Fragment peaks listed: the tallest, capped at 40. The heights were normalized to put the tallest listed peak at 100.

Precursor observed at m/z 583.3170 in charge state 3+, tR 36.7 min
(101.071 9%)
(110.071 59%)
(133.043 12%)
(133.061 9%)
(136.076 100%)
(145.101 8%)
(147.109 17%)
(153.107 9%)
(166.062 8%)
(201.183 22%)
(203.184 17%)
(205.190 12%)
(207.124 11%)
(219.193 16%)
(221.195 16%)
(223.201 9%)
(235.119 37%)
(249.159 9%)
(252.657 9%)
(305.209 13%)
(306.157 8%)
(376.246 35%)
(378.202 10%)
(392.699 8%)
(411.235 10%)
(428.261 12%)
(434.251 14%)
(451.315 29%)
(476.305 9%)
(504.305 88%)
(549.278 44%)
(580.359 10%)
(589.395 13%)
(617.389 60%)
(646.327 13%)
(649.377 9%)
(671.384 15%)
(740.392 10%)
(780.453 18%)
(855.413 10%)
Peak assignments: 101.071: immonium Q | 133.043: immonium C(cam) | 136.076: immonium Y | 305.209: intact tag | 376.246: b1 | 451.315: y1 | 476.305: a2 | 504.305: b2 | 580.359: y2 | 589.395: a3 | 617.389: b3 | 740.392: y3 | 780.453: b4 | 855.413: y4
Best match: (+304.21)-AQLYIDC(+57.02)EK(+304.21) - almost certain
Calculated mass: 1746.9436 Da | Precursor error: -8.2 ppm | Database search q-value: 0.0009 | Taxon: Capra hircus | Residues whose order the peaks leave open: none

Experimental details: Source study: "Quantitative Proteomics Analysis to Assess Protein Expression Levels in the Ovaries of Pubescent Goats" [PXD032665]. Taxonomy: Capra hircus. Proteins were proteolysed with trypsin. Instrument: Q Exactive HF.